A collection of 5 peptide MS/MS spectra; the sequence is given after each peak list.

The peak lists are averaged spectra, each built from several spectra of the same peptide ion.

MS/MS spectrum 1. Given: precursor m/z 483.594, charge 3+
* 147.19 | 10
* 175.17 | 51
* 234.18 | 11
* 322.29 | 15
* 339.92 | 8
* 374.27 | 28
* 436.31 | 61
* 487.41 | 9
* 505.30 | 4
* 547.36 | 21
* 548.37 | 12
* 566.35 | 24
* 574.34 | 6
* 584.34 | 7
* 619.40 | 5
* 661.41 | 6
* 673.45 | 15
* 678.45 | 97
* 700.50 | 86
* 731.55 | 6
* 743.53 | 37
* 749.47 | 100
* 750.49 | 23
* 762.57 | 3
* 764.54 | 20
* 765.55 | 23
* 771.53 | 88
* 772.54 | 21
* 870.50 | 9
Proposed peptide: LRMEAVALENFR [0.90]
Mods: none | Bond coverage: 5 of 11 | Order not shown by the fragments: L1-V6, L8-E9
Peak labels:
* 147.19 | 10 <unassigned>
* 175.17 | 51 <y1+>
* 234.18 | 11 <unassigned>
* 322.29 | 15 <y2+>
* 339.92 | 8 <y5++>
* 374.27 | 28 <unassigned>
* 436.31 | 61 <y3+>
* 487.41 | 9 <unassigned>
* 505.30 | 4 <unassigned>
* 547.36 | 21 <y4-H2O+>
* 548.37 | 12 <unassigned>
* 566.35 | 24 <unassigned>
* 574.34 | 6 <unassigned>
* 584.34 | 7 <b5-NH3+>
* 619.40 | 5 <unassigned>
* 661.41 | 6 <y5-NH3+>
* 673.45 | 15 <unassigned>
* 678.45 | 97 <y5+>
* 700.50 | 86 <b6+>
* 731.55 | 6 <y6-H2O+>
* 743.53 | 37 <unassigned>
* 749.47 | 100 <y6+>
* 750.49 | 23 <y6+ isotope>
* 762.57 | 3 <unassigned>
* 764.54 | 20 <unassigned>
* 765.55 | 23 <unassigned>
* 771.53 | 88 <b7+>
* 772.54 | 21 <b7+ isotope>
* 870.50 | 9 <unassigned>

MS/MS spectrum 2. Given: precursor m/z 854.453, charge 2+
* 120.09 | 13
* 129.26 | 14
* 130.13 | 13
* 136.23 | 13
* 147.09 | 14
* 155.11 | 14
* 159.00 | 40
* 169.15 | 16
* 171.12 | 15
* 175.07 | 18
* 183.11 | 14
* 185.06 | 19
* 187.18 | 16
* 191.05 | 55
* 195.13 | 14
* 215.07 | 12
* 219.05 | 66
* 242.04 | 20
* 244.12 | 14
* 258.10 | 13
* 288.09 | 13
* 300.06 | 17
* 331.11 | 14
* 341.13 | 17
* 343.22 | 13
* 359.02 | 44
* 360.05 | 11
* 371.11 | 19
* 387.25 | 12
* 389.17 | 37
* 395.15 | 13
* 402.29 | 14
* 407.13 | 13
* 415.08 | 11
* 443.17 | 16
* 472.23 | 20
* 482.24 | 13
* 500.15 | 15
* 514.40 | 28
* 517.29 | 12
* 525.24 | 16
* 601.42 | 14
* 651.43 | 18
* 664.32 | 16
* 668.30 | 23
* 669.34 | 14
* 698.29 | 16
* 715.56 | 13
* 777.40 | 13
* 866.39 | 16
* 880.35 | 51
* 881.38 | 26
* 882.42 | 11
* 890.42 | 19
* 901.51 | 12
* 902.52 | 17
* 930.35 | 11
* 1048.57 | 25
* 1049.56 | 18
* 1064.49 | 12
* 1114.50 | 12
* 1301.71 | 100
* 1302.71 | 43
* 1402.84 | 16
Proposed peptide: M[Oxidation]ASTPGVSAILFDALAK [0.99]
Mods: oxidation on M1 | Bond coverage: 11 of 16 | Source protein: Bifunctional aspartokinase/homoserine dehydrogenase 2, chloroplastic (AKHSDH2, P49080) | Order not shown by the fragments: M1-A2, P5-V7, S8-A9, L15-A16
Peak labels:
* 120.09 | 13 <unassigned>
* 129.26 | 14 <unassigned>
* 130.13 | 13 <unassigned>
* 136.23 | 13 <unassigned>
* 147.09 | 14 <y1+>
* 155.11 | 14 <unassigned>
* 159.00 | 40 <unassigned>
* 169.15 | 16 <unassigned>
* 171.12 | 15 <unassigned>
* 175.07 | 18 <unassigned>
* 183.11 | 14 <unassigned>
* 185.06 | 19 <unassigned>
* 187.18 | 16 <unassigned>
* 191.05 | 55 <a2+>
* 195.13 | 14 <unassigned>
* 215.07 | 12 <unassigned>
* 219.05 | 66 <b2+>
* 242.04 | 20 <unassigned>
* 244.12 | 14 <unassigned>
* 258.10 | 13 <unassigned>
* 288.09 | 13 <b3-H2O+>
* 300.06 | 17 <unassigned>
* 331.11 | 14 <y3+>
* 341.13 | 17 <unassigned>
* 343.22 | 13 <unassigned>
* 359.02 | 44 <unassigned>
* 360.05 | 11 <unassigned>
* 371.11 | 19 <unassigned>
* 387.25 | 12 <unassigned>
* 389.17 | 37 <b4-H2O+>
* 395.15 | 13 <unassigned>
* 402.29 | 14 <y4+>
* 407.13 | 13 <b4+>
* 415.08 | 11 <unassigned>
* 443.17 | 16 <unassigned>
* 472.23 | 20 <unassigned>
* 482.24 | 13 <unassigned>
* 500.15 | 15 <y5-NH3+>
* 514.40 | 28 <unassigned>
* 517.29 | 12 <y5+>
* 525.24 | 16 <unassigned>
* 601.42 | 14 <unassigned>
* 651.43 | 18 <y13++>
* 664.32 | 16 <y6+>
* 668.30 | 23 <unassigned>
* 669.34 | 14 <unassigned>
* 698.29 | 16 <unassigned>
* 715.56 | 13 <unassigned>
* 777.40 | 13 <y7+>
* 866.39 | 16 <unassigned>
* 880.35 | 51 <unassigned>
* 881.38 | 26 <unassigned>
* 882.42 | 11 <unassigned>
* 890.42 | 19 <y8+>
* 901.51 | 12 <unassigned>
* 902.52 | 17 <unassigned>
* 930.35 | 11 <unassigned>
* 1048.57 | 25 <y10+>
* 1049.56 | 18 <y10+ isotope>
* 1064.49 | 12 <unassigned>
* 1114.50 | 12 <unassigned>
* 1301.71 | 100 <y13+>
* 1302.71 | 43 <y13+ isotope>
* 1402.84 | 16 <y14+>

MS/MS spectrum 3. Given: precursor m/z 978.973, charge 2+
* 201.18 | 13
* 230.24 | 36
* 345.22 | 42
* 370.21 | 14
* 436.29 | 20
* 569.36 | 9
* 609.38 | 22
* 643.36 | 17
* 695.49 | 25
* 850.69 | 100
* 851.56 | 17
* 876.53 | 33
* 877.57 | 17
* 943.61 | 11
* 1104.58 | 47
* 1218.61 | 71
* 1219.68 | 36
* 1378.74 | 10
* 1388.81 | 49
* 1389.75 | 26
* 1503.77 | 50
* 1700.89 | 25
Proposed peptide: QEPVDGLNVEDAEVVESK [0.90]
Mods: none | Bond coverage: 6 of 17 | Order not shown by the fragments: Q1-E2, P3-V4, G6-L7, V9-E10, D11-K18
Peak labels:
* 201.18 | 13 <unassigned>
* 230.24 | 36 <a2+>
* 345.22 | 42 <y3-H2O+>
* 370.21 | 14 <unassigned>
* 436.29 | 20 <b4-H2O+>
* 569.36 | 9 <b5+>
* 609.38 | 22 <b6-NH3+>
* 643.36 | 17 <unassigned>
* 695.49 | 25 <unassigned>
* 850.69 | 100 <y16++>
* 851.56 | 17 <unassigned>
* 876.53 | 33 <y8+>
* 877.57 | 17 <y8+ isotope>
* 943.61 | 11 <unassigned>
* 1104.58 | 47 <y10+>
* 1218.61 | 71 <y11+>
* 1219.68 | 36 <y11+ isotope>
* 1378.74 | 10 <b13-H2O+>
* 1388.81 | 49 <y13+>
* 1389.75 | 26 <y13+ isotope>
* 1503.77 | 50 <y14+>
* 1700.89 | 25 <unassigned>

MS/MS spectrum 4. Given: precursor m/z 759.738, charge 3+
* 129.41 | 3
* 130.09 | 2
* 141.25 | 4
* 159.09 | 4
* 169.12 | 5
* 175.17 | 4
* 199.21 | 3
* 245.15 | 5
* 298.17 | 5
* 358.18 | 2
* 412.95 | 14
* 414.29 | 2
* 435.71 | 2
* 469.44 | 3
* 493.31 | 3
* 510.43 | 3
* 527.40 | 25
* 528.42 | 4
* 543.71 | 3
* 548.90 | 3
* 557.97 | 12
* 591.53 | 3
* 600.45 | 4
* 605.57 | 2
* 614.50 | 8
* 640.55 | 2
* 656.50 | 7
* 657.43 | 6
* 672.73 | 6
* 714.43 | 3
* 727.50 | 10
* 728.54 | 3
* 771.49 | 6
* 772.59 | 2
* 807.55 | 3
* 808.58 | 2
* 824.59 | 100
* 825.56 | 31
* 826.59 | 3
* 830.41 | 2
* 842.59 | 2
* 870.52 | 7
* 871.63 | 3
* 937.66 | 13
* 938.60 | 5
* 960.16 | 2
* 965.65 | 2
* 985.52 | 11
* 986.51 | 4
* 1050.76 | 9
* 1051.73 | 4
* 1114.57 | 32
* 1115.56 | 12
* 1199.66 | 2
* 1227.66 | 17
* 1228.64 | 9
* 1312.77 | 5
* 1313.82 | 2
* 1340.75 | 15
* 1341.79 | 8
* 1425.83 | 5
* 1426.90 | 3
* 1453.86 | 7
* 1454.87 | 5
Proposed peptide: RAGEGWGGVDEILLPAEPAALR [0.99]
Mods: none | Bond coverage: 14 of 21 | Order not shown by the fragments: R1-E4, G5-W6, P18-L21
Peak labels:
* 129.41 | 3 <unassigned>
* 130.09 | 2 <unassigned>
* 141.25 | 4 <unassigned>
* 159.09 | 4 <imm(W)>
* 169.12 | 5 <unassigned>
* 175.17 | 4 <y1+>
* 199.21 | 3 <unassigned>
* 245.15 | 5 <unassigned>
* 298.17 | 5 <unassigned>
* 358.18 | 2 <unassigned>
* 412.95 | 14 <y8++>
* 414.29 | 2 <b4+>
* 435.71 | 2 <unassigned>
* 469.44 | 3 <y9++>
* 493.31 | 3 <b10++>
* 510.43 | 3 <y5-NH3+>
* 527.40 | 25 <y5+>
* 528.42 | 4 <y5+ isotope>
* 543.71 | 3 <unassigned>
* 548.90 | 3 <b11-H2O++>
* 557.97 | 12 <b11++>
* 591.53 | 3 <unassigned>
* 600.45 | 4 <unassigned>
* 605.57 | 2 <unassigned>
* 614.50 | 8 <b12++>
* 640.55 | 2 <unassigned>
* 656.50 | 7 <y6+>
* 657.43 | 6 <b6+>
* 672.73 | 6 <unassigned>
* 714.43 | 3 <b7+>
* 727.50 | 10 <y7+>
* 728.54 | 3 <y7+ isotope>
* 771.49 | 6 <b8+>
* 772.59 | 2 <b8+ isotope>
* 807.55 | 3 <y8-NH3+>
* 808.58 | 2 <unassigned>
* 824.59 | 100 <y8+>
* 825.56 | 31 <y8+ isotope>
* 826.59 | 3 <unassigned>
* 830.41 | 2 <unassigned>
* 842.59 | 2 <unassigned>
* 870.52 | 7 <b9+>
* 871.63 | 3 <b9+ isotope>
* 937.66 | 13 <y9+>
* 938.60 | 5 <y9+ isotope>
* 960.16 | 2 <unassigned>
* 965.65 | 2 <unassigned>
* 985.52 | 11 <b10+>
* 986.51 | 4 <b10+ isotope>
* 1050.76 | 9 <y10+>
* 1051.73 | 4 <y10+ isotope>
* 1114.57 | 32 <b11+>
* 1115.56 | 12 <b11+ isotope>
* 1199.66 | 2 <unassigned>
* 1227.66 | 17 <b12+>
* 1228.64 | 9 <b12+ isotope>
* 1312.77 | 5 <unassigned>
* 1313.82 | 2 <unassigned>
* 1340.75 | 15 <b13+>
* 1341.79 | 8 <b13+ isotope>
* 1425.83 | 5 <unassigned>
* 1426.90 | 3 <unassigned>
* 1453.86 | 7 <b14+>
* 1454.87 | 5 <b14+ isotope>

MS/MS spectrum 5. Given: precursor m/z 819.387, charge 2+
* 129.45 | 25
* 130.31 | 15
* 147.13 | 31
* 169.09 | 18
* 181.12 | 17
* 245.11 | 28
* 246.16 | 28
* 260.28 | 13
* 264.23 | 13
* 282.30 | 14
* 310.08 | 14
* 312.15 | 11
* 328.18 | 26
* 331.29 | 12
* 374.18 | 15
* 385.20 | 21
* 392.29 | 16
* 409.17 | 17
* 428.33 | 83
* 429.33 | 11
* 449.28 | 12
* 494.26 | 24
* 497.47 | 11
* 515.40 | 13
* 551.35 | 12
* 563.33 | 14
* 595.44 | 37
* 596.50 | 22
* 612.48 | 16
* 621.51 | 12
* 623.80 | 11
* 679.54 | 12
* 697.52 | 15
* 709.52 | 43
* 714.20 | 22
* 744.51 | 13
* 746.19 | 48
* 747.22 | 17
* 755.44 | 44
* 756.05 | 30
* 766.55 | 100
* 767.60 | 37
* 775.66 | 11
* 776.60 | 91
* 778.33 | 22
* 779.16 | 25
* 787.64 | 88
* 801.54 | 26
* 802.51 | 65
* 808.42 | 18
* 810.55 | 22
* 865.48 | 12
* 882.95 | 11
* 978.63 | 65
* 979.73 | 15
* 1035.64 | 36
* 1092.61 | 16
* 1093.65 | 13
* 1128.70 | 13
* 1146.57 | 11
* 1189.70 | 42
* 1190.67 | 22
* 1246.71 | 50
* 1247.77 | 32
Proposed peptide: M[Oxidation]PM[Oxidation]GPGGPDGPPSPALK [0.99]
Mods: oxidation on M1 and oxidation on M3 | Bond coverage: 15 of 16 | Order not shown by the fragments: P8-D9
Peak labels:
* 129.45 | 25 <unassigned>
* 130.31 | 15 <unassigned>
* 147.13 | 31 <y1+>
* 169.09 | 18 <unassigned>
* 181.12 | 17 <unassigned>
* 245.11 | 28 <b2+>
* 246.16 | 28 <unassigned>
* 260.28 | 13 <y2+>
* 264.23 | 13 <unassigned>
* 282.30 | 14 <unassigned>
* 310.08 | 14 <unassigned>
* 312.15 | 11 <unassigned>
* 328.18 | 26 <unassigned>
* 331.29 | 12 <y3+>
* 374.18 | 15 <b3-H2O+>
* 385.20 | 21 <unassigned>
* 392.29 | 16 <b3+>
* 409.17 | 17 <unassigned>
* 428.33 | 83 <y4+>
* 429.33 | 11 <y4+ isotope>
* 449.28 | 12 <b4+>
* 494.26 | 24 <unassigned>
* 497.47 | 11 <unassigned>
* 515.40 | 13 <y5+>
* 551.35 | 12 <unassigned>
* 563.33 | 14 <unassigned>
* 595.44 | 37 <y13++ or y6-NH3+>
* 596.50 | 22 <unassigned>
* 612.48 | 16 <y6+>
* 621.51 | 12 <unassigned>
* 623.80 | 11 <y14++>
* 679.54 | 12 <unassigned>
* 697.52 | 15 <y15++>
* 709.52 | 43 <y7+>
* 714.20 | 22 <unassigned>
* 744.51 | 13 <unassigned>
* 746.19 | 48 <y16++>
* 747.22 | 17 <unassigned>
* 755.44 | 44 <unassigned>
* 756.05 | 30 <unassigned>
* 766.55 | 100 <y8+>
* 767.60 | 37 <y8+ isotope>
* 775.66 | 11 <unassigned>
* 776.60 | 91 <unassigned>
* 778.33 | 22 <unassigned>
* 779.16 | 25 <unassigned>
* 787.64 | 88 <unassigned>
* 801.54 | 26 <unassigned>
* 802.51 | 65 <unassigned>
* 808.42 | 18 <unassigned>
* 810.55 | 22 <p-H2O++>
* 865.48 | 12 <unassigned>
* 882.95 | 11 <unassigned>
* 978.63 | 65 <y10+>
* 979.73 | 15 <y10+ isotope>
* 1035.64 | 36 <y11+>
* 1092.61 | 16 <y12+>
* 1093.65 | 13 <y12+ isotope>
* 1128.70 | 13 <unassigned>
* 1146.57 | 11 <unassigned>
* 1189.70 | 42 <y13+>
* 1190.67 | 22 <y13+ isotope>
* 1246.71 | 50 <y14+>
* 1247.77 | 32 <y14+ isotope>

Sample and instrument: The material is from Zea mays. Which fragmentation method? HCD. Fragments were measured at unit resolution, so match them within 0.5 m/z.